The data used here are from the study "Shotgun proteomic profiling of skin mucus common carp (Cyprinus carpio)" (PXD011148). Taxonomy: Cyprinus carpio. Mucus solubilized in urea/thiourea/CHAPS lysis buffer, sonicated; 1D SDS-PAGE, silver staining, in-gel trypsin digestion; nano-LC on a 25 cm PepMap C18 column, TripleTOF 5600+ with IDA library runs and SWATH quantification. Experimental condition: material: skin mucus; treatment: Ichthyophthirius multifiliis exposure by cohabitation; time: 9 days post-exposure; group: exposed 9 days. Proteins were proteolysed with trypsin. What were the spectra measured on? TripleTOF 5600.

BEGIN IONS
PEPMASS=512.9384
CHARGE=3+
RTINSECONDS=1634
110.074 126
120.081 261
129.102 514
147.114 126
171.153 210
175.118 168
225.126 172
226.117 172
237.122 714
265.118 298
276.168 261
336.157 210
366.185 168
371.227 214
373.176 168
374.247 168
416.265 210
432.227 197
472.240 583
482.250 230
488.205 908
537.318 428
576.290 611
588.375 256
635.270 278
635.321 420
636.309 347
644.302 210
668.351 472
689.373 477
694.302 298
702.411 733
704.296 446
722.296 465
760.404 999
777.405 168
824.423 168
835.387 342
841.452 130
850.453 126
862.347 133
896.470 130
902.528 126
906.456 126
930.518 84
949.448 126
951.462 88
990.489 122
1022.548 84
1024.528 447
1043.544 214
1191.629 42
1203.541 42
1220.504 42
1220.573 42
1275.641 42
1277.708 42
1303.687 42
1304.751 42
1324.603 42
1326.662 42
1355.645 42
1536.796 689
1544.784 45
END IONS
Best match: RDTDFSINALKEK
Certainty: 0.99
Alternatives: none found
Modified residues: none | Elemental formula: C66H109N19O23 | Calculated mass: 1535.7944 Da | Error: -0.7 ppm | Backbone bonds with an ion: 7 of 12 | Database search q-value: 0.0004 | Residues the ladder does not order: R1-T3, A9-E12
Annotation: {"488.205": "b4", "702.411": "y6", "1536.796": "precursor", "129.102": "y1-H2O", "722.296": "b6", "704.296": "b6-H2O", "835.387": "b7", "635.270": "b5", "120.081": "immonium F", "588.375": "y5", "371.227": "int(LKE)", "373.176": "b3", "949.448": "b8", "147.114": "y1", "902.528": "y8"}